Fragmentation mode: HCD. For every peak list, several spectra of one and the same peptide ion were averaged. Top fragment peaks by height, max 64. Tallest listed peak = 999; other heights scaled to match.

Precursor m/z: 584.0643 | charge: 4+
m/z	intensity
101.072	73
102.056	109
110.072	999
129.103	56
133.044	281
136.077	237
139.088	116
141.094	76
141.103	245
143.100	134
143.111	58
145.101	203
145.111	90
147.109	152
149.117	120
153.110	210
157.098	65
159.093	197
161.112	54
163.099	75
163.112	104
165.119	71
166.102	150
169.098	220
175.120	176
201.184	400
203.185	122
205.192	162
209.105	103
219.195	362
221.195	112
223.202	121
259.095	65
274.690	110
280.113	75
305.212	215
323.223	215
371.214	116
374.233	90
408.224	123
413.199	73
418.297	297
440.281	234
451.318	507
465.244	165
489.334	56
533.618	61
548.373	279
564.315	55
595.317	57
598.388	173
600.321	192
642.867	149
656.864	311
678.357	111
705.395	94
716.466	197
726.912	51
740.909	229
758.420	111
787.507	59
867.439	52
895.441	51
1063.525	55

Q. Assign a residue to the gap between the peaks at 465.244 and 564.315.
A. It works out to 99.071, which fits valine (V) (residue mass 99.068).

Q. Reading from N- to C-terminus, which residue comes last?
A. The residue is lysine (K).

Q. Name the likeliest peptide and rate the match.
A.
1. (itraq8)-C(cam)VNM(ox)VADLWHAPAPK(itraq8) (99%)

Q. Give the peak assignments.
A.
110.072 → immonium H
133.044 → immonium C(cam)
159.093 → immonium W
274.690 → y2++
305.212 → intact tag
451.318 → y1
465.244 → b1
548.373 → y2
564.315 → b2
678.357 → b3
705.395 → y10++
716.466 → y4
787.507 → y5